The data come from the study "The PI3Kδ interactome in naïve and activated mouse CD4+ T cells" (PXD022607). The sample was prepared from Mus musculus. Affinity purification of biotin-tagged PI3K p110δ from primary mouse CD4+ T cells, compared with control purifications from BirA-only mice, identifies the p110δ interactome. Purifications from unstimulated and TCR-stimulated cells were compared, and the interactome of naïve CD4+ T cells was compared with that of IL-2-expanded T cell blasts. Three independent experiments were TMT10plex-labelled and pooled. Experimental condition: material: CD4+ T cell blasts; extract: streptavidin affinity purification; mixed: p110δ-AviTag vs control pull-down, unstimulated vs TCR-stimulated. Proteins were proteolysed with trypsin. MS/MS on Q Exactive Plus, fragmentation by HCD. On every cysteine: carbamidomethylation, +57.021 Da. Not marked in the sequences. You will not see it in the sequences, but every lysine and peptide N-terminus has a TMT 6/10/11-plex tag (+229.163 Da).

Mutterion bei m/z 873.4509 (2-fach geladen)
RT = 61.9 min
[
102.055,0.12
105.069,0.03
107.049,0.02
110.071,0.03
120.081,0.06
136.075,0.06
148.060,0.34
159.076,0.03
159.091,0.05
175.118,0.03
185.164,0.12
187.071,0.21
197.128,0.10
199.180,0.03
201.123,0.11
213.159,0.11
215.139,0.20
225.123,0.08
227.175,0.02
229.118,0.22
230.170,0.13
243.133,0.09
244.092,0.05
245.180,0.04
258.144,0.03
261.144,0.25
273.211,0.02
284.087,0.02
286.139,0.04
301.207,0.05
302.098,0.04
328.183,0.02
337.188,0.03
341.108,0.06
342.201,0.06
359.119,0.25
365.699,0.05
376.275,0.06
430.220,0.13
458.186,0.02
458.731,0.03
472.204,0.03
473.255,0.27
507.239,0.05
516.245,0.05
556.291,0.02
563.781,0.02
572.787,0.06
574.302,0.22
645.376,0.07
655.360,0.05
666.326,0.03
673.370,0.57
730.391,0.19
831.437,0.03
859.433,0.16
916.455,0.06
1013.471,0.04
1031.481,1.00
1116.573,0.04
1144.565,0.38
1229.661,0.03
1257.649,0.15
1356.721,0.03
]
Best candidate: AGDTVGEGDLLVELE
Probability: 0.99
Elemental formula: C72[13C]4H125N16[15N]O29; Matched intensity: 81%; Protein: Propionyl-CoA carboxylase alpha chain, mitochondrial (Pcca, Q91ZA3); Protein's organism: Mus musculus; Neutral mass: 1744.887 Da
Annotated peaks: 102.06 = imm(E) | 148.06 = y1 | 159.08 = GE-CO internal | 185.16 = LV-CO internal | 187.07 = GE internal | 199.18 = LL-CO internal | 201.12 = TV internal | 213.16 = LV internal | 227.18 = LL internal | 229.12 = DL internal | 230.17 = cleaved tag | 243.13 = y2-H2O | 244.09 = GEG internal | 258.14 = TVG internal | 261.14 = y2 | 273.21 = a1 | 284.09 = EGD-H2O internal | 286.14 = VGE internal | 301.21 = b1 | 302.10 = EGD internal | 342.20 = DLL internal | 359.12 = GEGD internal | 473.26 = b3 | 556.29 = b4-H2O | 574.30 = b4 | 645.38 = a5 | 655.36 = b5-H2O | 673.37 = b5 | 730.39 = b6 | 831.44 = a7 | 859.43 = b7 | 916.46 = b8 | 1013.47 = b9-H2O | 1031.48 = b9 | 1116.57 = a10 | 1144.57 = b10 | 1229.66 = a11 | 1257.65 = b11 | 1356.72 = b12